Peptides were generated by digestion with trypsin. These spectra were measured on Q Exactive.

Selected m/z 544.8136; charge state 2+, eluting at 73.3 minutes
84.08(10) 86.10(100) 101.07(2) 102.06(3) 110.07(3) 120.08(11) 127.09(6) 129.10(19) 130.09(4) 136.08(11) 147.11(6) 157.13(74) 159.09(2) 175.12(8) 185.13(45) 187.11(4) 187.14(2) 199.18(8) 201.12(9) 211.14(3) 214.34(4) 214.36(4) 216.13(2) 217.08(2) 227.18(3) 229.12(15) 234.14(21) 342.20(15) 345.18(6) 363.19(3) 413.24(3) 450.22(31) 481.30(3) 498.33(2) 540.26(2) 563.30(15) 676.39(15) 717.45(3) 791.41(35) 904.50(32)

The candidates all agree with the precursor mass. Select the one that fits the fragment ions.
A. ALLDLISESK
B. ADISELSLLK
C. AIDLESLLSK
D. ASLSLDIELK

A, namely ALLDLISESK. Ion matches (b and y): 10 for A, 1 for B, 6 for C and 1 for D.

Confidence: 99%
Peaks accounted for: 84.08 [imm K-17] | 86.10 [imm L/I] | 102.06 [imm E] | 129.10 [y1-18] | 130.09 [y1-17] | 147.11 [y1] | 157.13 [a2] | 185.13 [b2] | 199.18 [int. LL-28] | 201.12 [int. IS] | 216.13 [y2-18] | 217.08 [int. SE] | 227.18 [int. LL] | 229.12 [int. LD] | 234.14 [y2] | 342.20 [int. LLD] | 345.18 [y3-18] | 363.19 [y3] | 413.24 [b4] | 450.22 [y4] | 563.30 [y5] | 676.39 [y6] | 791.41 [y7] | 904.50 [y8]